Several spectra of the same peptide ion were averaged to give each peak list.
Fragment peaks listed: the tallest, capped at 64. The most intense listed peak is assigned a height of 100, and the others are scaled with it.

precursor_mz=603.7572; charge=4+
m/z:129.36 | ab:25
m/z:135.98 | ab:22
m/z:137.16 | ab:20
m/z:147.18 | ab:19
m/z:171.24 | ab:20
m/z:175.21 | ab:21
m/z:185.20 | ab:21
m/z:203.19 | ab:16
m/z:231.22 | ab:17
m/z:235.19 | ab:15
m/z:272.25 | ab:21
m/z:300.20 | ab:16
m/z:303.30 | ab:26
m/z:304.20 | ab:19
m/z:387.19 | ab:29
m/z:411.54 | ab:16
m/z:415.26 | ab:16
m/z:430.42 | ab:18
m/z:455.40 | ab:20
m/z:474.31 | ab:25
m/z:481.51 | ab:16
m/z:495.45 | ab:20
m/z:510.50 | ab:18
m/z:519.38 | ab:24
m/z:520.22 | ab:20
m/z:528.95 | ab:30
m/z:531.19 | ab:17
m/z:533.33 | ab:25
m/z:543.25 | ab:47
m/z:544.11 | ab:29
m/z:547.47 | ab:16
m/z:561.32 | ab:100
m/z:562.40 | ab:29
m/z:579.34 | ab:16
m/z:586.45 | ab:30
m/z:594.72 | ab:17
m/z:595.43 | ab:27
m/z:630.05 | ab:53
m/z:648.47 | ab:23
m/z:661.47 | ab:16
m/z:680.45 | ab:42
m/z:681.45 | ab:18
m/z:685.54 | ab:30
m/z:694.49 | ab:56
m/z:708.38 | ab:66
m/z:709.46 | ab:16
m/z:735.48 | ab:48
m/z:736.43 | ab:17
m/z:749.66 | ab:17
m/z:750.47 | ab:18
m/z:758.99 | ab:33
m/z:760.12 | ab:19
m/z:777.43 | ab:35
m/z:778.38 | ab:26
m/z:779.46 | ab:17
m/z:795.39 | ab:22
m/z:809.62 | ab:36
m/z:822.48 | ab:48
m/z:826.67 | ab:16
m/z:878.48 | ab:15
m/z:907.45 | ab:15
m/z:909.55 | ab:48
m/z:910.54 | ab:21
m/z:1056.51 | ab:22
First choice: RDDSSFSTEESDFSSSETDRK (0.99)
Formula: C96H146N28O45
Matched intensity: 60%
Bonds covered: 18 of 20
Order not shown by the fragments: R1-D2, T18-D19
Peak labels: {"y1": 147.18, "b2": 272.25, "y2": 303.30, "b3": 387.19, "y8++": 455.40, "b4": 474.31, "y4": 519.38, "y9++": 528.95, "a5": 533.33, "b5-H2O": 543.25, "b5": 561.32, "b5 13C": 562.40, "y10++": 586.45, "y11++": 630.05, "y5": 648.47, "y12-H2O++": 685.54, "y12++": 694.49, "b6": 708.38, "b6 13C": 709.46, "y6": 735.48, "y6 13C": 736.43, "y13++": 758.99, "b7-H2O": 777.43, "b7": 795.39, "y14++": 809.62, "y7": 822.48, "b8-H2O": 878.48, "y8": 909.55, "y8 13C": 910.54, "y9": 1056.51}

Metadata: The biological source of the sample is Zea mays. Precursor fragmentation: HCD. MS2 resolution: low (0.5 m/z tolerance).